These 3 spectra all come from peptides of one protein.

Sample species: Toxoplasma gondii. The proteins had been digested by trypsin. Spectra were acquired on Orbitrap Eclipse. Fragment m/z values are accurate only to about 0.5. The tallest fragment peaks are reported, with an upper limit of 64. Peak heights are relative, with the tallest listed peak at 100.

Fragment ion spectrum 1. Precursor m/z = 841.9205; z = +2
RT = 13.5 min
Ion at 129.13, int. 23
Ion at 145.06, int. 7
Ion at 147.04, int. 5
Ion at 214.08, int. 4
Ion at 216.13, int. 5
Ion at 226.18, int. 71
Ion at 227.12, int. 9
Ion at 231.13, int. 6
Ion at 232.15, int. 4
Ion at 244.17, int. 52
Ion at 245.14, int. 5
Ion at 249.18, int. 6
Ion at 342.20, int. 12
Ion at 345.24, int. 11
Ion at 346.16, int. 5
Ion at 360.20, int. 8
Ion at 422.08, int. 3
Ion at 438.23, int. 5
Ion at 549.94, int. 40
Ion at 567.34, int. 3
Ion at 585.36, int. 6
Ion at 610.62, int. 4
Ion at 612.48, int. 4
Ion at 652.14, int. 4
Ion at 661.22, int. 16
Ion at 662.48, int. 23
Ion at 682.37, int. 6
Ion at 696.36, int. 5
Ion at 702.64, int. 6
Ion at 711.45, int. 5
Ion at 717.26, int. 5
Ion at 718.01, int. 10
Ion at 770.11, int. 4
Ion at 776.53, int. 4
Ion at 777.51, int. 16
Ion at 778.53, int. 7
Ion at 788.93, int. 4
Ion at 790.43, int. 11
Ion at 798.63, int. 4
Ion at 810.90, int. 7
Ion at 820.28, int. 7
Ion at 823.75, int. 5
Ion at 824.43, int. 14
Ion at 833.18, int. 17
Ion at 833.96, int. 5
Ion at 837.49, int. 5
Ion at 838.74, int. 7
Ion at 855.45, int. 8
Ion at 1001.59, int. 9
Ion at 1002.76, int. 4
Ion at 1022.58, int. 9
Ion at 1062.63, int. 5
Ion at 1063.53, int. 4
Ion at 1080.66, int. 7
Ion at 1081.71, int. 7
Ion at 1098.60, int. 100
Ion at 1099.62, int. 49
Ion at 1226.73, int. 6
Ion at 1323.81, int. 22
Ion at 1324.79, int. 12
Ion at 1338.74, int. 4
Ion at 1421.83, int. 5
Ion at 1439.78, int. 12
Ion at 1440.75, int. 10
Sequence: SGSQPKPPQDNTTTPK, 0.99
Marked peaks: [(147.04, "y1"), (244.17, "y2"), (345.24, "y3"), (776.53, "y7"), (1001.59, "y9"), (1098.60, "y10"), (549.94, "y10++"), (1226.73, "y11"), (1323.81, "y12"), (662.48, "y12++"), (770.11, "y14++"), (798.63, "y15++"), (145.06, "b2"), (232.15, "b3"), (360.20, "b4"), (585.36, "b6"), (682.37, "b7"), (1022.58, "b10"), (1338.74, "b13"), (1439.78, "b14"), (129.13, "y1-H2O"), (226.18, "y2-H2O"), (1080.66, "y10-H2O"), (214.08, "b3-H2O"), (342.20, "b4-H2O"), (567.34, "b6-H2O"), (1421.83, "b14-H2O"), (833.18, "prec-H2O++"), (1002.76, "y9 isotope"), (1099.62, "y10 isotope"), (1324.79, "y12 isotope"), (1440.75, "b14 isotope")]

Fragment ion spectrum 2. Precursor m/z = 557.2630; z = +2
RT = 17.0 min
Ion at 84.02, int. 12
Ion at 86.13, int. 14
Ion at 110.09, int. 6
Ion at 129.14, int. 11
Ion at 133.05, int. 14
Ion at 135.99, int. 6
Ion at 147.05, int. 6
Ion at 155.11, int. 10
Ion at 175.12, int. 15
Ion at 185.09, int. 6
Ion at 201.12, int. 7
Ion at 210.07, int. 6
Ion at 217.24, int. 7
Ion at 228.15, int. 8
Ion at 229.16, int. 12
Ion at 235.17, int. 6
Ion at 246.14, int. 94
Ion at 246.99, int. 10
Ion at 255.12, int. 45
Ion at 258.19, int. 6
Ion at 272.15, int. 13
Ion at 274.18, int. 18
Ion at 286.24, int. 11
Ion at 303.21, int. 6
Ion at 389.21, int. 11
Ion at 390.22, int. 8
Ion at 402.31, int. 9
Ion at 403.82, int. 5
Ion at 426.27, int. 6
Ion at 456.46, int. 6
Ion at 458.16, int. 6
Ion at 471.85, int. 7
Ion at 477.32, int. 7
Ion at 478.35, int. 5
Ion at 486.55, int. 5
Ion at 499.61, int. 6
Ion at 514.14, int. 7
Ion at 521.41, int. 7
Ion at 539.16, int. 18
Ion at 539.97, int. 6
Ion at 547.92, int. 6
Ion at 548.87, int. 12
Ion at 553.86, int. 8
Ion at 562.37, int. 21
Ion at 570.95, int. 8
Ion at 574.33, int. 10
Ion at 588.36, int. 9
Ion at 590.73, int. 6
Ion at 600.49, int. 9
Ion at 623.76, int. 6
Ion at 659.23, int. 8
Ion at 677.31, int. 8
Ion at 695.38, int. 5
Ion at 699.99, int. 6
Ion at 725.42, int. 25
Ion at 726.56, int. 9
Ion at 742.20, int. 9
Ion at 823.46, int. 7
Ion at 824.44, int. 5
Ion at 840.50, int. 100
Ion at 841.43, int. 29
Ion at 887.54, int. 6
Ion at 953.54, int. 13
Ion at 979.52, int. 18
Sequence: C[Carbamidomethyl]IDYC[Carbamidomethyl]VKR, 0.99
Marked peaks: [(175.12, "y1"), (303.21, "y2"), (402.31, "y3"), (562.37, "y4"), (725.42, "y5"), (840.50, "y6"), (953.54, "y7"), (477.32, "y7++"), (274.18, "b2"), (389.21, "b3"), (286.24, "y2-NH3"), (823.46, "y6-NH3"), (133.05, "a1"), (246.14, "a2"), (86.13, "imm(L/I)"), (135.99, "imm(Y)"), (726.56, "y5 isotope"), (841.43, "y6 isotope")]

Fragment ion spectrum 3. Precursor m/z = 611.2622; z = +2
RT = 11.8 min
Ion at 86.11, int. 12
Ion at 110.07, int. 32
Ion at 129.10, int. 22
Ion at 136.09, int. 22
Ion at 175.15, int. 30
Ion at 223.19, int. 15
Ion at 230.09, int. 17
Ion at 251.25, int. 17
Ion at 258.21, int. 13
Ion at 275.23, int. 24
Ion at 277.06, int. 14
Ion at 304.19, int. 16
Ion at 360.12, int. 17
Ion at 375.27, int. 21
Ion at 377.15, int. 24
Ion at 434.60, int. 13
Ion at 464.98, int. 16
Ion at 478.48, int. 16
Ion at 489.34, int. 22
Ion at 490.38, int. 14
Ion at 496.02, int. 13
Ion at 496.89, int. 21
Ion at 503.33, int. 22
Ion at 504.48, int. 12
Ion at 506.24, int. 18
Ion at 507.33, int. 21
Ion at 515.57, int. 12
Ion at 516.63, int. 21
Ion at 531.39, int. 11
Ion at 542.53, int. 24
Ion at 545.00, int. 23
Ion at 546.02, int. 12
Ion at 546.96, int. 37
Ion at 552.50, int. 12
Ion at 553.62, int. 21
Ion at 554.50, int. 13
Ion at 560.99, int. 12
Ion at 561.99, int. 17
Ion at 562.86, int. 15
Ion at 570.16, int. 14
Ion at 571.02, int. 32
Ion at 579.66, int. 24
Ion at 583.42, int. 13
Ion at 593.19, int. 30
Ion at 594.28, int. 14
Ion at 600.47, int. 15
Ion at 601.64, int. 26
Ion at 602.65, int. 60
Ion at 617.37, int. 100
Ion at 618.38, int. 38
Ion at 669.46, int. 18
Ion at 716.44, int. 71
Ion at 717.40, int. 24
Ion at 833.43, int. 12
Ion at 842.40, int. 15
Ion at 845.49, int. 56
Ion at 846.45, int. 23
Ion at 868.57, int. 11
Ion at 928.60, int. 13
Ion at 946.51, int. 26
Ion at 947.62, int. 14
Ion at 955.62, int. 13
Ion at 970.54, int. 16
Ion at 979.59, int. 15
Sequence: DNM[Oxidation]EVNQAER, 0.99
Marked peaks: [(175.15, "y1"), (304.19, "y2"), (375.27, "y3"), (503.33, "y4"), (617.37, "y5"), (716.44, "y6"), (845.49, "y7"), (496.89, "y8++"), (230.09, "b2"), (377.15, "b3"), (506.24, "b4"), (360.12, "b3-NH3"), (602.65, "prec-H2O++"), (618.38, "y5 isotope"), (717.40, "y6 isotope"), (846.45, "y7 isotope")]

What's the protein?
subtilisin (SUB1, S8F5S3).

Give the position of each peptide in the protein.
DNMEVNQAER (270-279), CIDYCVKR (361-368), SGSQPKPPQDNTTTPK (672-687).

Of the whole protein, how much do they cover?
Out of 761 residues, 34; that is 4%.